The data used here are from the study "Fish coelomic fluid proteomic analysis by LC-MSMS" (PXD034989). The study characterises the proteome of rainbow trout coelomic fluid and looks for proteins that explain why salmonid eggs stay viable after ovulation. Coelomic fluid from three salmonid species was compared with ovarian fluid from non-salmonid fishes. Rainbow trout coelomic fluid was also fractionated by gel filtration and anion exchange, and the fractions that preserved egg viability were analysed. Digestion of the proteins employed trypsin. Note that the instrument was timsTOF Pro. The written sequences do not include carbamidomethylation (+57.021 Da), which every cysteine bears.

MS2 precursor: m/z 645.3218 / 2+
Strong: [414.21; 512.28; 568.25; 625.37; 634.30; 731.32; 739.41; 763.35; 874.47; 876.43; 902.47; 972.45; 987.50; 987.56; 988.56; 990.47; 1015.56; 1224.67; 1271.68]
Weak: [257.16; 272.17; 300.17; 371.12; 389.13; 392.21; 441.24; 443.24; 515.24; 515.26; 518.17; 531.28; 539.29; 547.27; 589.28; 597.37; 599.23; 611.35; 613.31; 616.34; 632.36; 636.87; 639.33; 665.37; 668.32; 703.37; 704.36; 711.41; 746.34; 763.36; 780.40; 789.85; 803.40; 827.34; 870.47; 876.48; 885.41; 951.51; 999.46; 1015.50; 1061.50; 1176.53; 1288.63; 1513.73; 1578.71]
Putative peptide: LWNLESGDEVK (prob. 0.99)
Formula: C57H88N14O20; Calculated monoisotopic mass: 1288.6299 Da; Precursor error: -0.7 ppm; Backbone bonds with an ion: 6 of 10; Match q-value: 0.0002; Order not shown by the fragments: G7-K11
Peak labels: y9 (990.47), y8 (876.43), y7 (763.35), y6 (634.30), y9-H2O (972.45), b3 (414.21), int(ESGD) (389.13), y10 (1176.53), b2 (300.17), y5 (547.27), a2 (272.17)